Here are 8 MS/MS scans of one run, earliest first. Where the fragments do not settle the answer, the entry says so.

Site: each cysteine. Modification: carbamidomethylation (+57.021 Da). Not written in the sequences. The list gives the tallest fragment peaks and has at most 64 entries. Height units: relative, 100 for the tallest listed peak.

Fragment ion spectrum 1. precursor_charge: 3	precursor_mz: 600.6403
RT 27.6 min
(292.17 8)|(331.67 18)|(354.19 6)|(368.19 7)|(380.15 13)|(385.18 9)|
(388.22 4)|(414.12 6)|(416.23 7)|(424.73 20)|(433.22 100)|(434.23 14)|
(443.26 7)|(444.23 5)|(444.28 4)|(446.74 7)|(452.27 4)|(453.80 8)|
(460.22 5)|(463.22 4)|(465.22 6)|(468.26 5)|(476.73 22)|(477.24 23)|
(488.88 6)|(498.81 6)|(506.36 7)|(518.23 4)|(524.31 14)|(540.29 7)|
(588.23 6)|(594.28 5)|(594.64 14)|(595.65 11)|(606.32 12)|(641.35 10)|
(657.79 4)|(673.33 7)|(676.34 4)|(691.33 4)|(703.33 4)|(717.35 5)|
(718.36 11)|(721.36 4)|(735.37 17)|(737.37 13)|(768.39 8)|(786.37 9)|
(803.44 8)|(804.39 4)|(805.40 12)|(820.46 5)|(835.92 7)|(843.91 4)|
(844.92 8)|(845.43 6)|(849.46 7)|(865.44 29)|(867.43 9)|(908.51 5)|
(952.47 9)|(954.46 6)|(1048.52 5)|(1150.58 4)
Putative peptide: LGGKDYTLSPEDYTLK
How sure: very likely, 90%
PTMs: none | Calculated monoisotopic mass: 1798.8989 Da | Mass error: +0.1 ppm | Share of listed intensity explained: 46% | Bonds covered: 6 of 15 | Neutral mass: 1798.899 Da
Annotated peaks:
524.31	y4
768.39	y6
865.44	y7
433.22	y7^2
952.47	y8
476.73	y8^2
843.91	y15^2
735.37	b7
368.19	b7^2
424.73	b8^2
1048.52	y9-17
717.35	b7-18
594.64	precursor-18^3
380.15	int. DYT
477.24	y8^2 iso1

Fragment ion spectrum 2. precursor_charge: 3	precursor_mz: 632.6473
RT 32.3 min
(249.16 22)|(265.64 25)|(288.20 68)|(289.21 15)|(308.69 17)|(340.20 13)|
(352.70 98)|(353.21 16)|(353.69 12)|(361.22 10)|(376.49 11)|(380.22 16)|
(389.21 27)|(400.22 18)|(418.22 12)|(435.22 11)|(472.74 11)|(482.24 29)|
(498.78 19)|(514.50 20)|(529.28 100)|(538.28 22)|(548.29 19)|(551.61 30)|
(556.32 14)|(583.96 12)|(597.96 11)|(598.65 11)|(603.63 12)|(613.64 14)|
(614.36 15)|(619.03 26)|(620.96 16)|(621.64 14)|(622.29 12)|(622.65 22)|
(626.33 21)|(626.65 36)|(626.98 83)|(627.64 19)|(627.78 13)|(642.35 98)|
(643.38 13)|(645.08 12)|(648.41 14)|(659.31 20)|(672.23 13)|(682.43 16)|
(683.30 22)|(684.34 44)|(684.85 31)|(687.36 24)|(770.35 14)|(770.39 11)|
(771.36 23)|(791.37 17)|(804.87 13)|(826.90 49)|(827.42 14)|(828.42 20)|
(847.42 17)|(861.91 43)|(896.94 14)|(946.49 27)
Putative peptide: SRLGDLYEEEMRELR
How sure: very likely, 90%
PTMs: none | Calculated monoisotopic mass: 1894.9207 Da | Mass error: -0.3 ppm | Share of listed intensity explained: 46% | Bonds covered: 7 of 14 | Neutral mass: 1894.920 Da
Annotated peaks:
288.20	y2
352.70	y5^2
627.78	y9^2
684.34	y10^2
770.35	y12^2
826.90	y13^2
603.63	y14^3
529.28	b5
642.35	b6
804.87	b13^2
400.22	y3-17
556.32	y4-17
687.36	y5-17
472.74	y7-18^2
340.20	b3-17
614.36	a6
626.65	precursor-18^3
626.98	precursor-17^3

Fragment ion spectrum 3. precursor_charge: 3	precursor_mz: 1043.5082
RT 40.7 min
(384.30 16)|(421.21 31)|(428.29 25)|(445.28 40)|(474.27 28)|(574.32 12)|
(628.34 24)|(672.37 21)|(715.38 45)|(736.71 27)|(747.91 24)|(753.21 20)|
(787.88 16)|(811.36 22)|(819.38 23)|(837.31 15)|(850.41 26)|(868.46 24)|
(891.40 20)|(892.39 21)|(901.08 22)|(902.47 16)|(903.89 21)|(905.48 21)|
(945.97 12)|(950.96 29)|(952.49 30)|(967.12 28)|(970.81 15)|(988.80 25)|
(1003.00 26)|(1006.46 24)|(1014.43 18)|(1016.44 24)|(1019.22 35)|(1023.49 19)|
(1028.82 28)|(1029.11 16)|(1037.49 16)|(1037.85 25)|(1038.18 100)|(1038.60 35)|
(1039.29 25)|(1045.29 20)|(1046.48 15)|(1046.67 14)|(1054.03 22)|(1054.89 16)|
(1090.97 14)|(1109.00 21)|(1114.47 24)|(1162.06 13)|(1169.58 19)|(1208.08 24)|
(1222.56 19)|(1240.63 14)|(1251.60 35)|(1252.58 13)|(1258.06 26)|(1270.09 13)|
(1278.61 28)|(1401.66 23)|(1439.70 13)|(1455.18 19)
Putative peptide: CDIDIRKDLYANNVLSGGTTMYPGIADR
How sure: very likely, 90%
PTMs: only the fixed ones | Calculated monoisotopic mass: 3127.5067 Da | Mass error: -1.2 ppm | Share of listed intensity explained: 15% | Bonds covered: 7 of 27 | Neutral mass: 3127.503 Da
Annotated peaks:
474.27	y4
628.34	y6
1023.49	y9
902.47	b15^2
945.97	b16^2
1003.00	b18^2
1169.58	b21^2
1006.46	y9-17
787.88	b13-17^2
1037.49	precursor-18^3
1037.85	precursor-17^3

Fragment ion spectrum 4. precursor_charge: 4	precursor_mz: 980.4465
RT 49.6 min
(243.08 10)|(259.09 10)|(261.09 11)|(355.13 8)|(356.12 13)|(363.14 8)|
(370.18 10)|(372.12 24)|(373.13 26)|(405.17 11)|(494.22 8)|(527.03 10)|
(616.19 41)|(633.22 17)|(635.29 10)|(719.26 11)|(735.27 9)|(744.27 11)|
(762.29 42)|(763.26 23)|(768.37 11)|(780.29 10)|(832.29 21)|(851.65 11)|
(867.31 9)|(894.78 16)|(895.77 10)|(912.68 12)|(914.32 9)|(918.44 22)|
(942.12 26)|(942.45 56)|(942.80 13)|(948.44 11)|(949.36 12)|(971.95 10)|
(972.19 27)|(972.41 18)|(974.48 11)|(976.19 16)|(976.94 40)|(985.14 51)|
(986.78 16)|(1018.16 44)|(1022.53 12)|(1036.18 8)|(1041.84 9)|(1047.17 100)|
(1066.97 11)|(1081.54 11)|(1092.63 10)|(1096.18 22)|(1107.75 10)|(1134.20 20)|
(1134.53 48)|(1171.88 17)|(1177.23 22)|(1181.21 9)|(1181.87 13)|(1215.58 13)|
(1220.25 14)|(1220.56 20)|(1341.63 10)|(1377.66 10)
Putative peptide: EMEENFSVEAANYQDTIGRLQDEIQNMKEEMAR
How sure: very likely, 90%
PTMs: none | Calculated monoisotopic mass: 3917.7506 Da | Mass error: +1.6 ppm | Share of listed intensity explained: 58% | Bonds covered: 13 of 32 | Neutral mass: 3917.757 Da
Annotated peaks:
635.29	y5
974.48	y16^2
1081.54	y18^2
1341.63	y22^2
918.44	y23^3
942.12	y24^3
985.14	y25^3
1018.16	y26^3
1047.17	y27^3
1096.18	y28^3
1134.20	y29^3
1177.23	y30^3
1220.25	y31^3
261.09	b2
633.22	b5
780.29	b6
867.31	b7
243.08	b2-18
372.12	b3-18
616.19	b5-17
762.29	b6-18
763.26	b6-17
949.36	b8-17
976.19	precursor-17^4
259.09	int. EE
942.45	y24^3 iso1
1134.53	y29^3 iso1

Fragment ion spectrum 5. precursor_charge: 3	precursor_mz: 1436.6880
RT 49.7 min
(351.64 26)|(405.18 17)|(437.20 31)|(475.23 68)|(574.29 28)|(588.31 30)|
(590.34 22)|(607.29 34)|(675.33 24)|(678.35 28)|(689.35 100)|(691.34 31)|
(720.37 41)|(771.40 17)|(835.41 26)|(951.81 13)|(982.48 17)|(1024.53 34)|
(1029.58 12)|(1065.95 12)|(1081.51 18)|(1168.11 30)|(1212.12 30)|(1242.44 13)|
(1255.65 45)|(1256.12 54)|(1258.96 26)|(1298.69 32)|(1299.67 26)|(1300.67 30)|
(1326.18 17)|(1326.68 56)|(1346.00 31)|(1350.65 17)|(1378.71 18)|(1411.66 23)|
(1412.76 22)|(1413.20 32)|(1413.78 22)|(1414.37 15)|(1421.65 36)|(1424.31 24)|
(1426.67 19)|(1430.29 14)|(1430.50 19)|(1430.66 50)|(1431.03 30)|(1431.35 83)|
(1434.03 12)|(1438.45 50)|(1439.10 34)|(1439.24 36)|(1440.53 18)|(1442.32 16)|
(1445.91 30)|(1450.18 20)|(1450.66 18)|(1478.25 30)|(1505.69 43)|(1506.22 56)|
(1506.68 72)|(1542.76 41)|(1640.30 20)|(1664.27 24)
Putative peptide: LCYVALDFENEMATAASSSSLEKSYELPDGQVITIGNER
How sure: very likely, 90%
PTMs: only the fixed ones | Calculated monoisotopic mass: 4307.0250 Da | Mass error: +4.0 ppm | Share of listed intensity explained: 30% | Bonds covered: 13 of 38 | Neutral mass: 4307.042 Da
Annotated peaks:
475.23	y4
588.31	y5
689.35	y6
1029.58	y9
1298.69	y12
1024.53	y18^2
1168.11	y21^2
1326.18	y25^2
437.20	b3
607.29	b5
720.37	b6
835.41	b7
982.48	b8
1505.69	b27^2
1430.66	precursor-18^3
1431.03	precursor-17^3

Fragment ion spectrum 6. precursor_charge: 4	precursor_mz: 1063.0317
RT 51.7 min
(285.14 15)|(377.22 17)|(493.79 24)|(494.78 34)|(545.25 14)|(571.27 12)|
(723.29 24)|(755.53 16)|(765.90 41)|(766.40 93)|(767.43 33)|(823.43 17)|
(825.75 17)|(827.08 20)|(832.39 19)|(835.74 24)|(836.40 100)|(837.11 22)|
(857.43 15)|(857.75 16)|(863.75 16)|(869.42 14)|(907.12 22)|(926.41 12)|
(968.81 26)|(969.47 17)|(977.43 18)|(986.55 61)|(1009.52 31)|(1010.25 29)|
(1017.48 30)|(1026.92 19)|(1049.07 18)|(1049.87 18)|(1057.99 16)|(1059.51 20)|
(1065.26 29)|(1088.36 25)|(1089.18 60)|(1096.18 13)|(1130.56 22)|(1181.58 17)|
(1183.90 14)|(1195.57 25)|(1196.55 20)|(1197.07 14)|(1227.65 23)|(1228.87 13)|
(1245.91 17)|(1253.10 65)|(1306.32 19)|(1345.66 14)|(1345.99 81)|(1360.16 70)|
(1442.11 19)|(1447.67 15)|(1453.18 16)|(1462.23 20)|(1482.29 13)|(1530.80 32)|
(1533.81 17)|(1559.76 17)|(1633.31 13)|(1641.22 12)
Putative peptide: TIPIDGDYFSYTRHEPVGVCGQIIPWNFPLLMQAWK
How sure: toss-up, 60%
Neutral mass: 4248.098 Da
Annotated peaks:
986.55	y8
493.79	y8^2
1530.80	y12
765.90	y12^2
1227.65	y21^2
1345.66	y34^3
869.42	b23^3
1360.16	b24^2
907.12	b24^3
1306.32	b34^3

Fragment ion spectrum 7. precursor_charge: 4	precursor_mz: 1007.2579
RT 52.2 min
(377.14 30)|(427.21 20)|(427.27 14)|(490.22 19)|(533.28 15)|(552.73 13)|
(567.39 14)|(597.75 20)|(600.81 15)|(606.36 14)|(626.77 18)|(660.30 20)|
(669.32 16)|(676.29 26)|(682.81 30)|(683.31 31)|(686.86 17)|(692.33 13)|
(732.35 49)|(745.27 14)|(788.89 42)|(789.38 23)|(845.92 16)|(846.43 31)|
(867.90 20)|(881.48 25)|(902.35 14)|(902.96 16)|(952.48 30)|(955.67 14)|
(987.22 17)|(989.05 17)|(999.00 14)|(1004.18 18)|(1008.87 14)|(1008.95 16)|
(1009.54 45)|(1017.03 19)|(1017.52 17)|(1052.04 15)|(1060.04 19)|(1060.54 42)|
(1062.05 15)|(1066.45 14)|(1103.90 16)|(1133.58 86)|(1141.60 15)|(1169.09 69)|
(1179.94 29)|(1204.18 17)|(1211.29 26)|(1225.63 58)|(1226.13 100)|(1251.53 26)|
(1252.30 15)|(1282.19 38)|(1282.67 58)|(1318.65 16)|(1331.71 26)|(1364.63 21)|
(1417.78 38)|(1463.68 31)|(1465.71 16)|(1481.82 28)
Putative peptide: FNDLGEENFQGLVLIAFSQYLQQCPFDEHVKLVK
How sure: very likely, 90%
PTMs: only the fixed ones | Calculated monoisotopic mass: 4025.0033 Da | Mass error: -0.2 ppm | Share of listed intensity explained: 39% | Bonds covered: 12 of 33 | Neutral mass: 4025.002 Da
Annotated peaks:
952.48	y15^2
1060.04	y17^2
1133.58	y18^2
1169.09	y19^2
1225.63	y20^2
1282.19	y21^2
1331.71	y22^2
377.14	b3
490.22	b4
676.29	b6
1066.45	b9
1251.53	b11
1364.63	b12
1463.68	b13
902.35	b8-17
1060.54	y17^2 iso1
1226.13	y20^2 iso1

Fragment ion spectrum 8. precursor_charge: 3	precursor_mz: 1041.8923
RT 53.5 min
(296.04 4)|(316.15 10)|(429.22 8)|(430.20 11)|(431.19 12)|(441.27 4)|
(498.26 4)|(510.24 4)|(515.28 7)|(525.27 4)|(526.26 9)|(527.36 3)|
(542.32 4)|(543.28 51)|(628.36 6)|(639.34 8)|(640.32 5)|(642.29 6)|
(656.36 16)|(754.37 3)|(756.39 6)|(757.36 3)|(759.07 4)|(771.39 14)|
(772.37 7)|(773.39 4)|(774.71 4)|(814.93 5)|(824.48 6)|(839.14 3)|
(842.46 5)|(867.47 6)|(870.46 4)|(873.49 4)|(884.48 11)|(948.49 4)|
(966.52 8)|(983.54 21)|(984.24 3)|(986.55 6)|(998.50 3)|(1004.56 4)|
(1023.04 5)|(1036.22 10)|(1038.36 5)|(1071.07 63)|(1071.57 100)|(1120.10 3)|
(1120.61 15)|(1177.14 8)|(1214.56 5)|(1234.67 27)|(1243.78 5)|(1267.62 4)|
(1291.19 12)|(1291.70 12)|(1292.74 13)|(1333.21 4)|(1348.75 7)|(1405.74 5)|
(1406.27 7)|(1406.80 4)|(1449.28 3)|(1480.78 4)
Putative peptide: NLSDLIDLVPSLCEDLLSSVDQPLKIAR
How sure: very likely, 90%
PTMs: only the fixed ones | Calculated monoisotopic mass: 3122.6533 Da | Mass error: +0.6 ppm | Share of listed intensity explained: 67% | Bonds covered: 7 of 27 | Neutral mass: 3122.655 Da
Annotated peaks:
842.46	y15^2
1071.07	y19^2
1120.61	y20^2
1177.14	y21^2
1234.67	y22^2
1291.19	y23^2
430.20	b4
543.28	b5
656.36	b6
771.39	b7
884.48	b8
983.54	b9
525.27	b5-18
526.26	b5-17
639.34	b6-17
754.37	b7-17
966.52	b9-17
515.28	a5
628.36	a6
1036.22	precursor-17^3
316.15	int. LSD
441.27	int. IDLV
1071.57	y19^2 iso1

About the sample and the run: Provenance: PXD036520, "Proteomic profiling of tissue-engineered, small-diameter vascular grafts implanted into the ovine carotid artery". Derived from Ovis aries. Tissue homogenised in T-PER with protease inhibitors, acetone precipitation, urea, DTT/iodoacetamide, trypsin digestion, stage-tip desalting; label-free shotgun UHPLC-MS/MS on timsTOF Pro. Proteins were digested with trypsin. MS instrument: timsTOF Pro.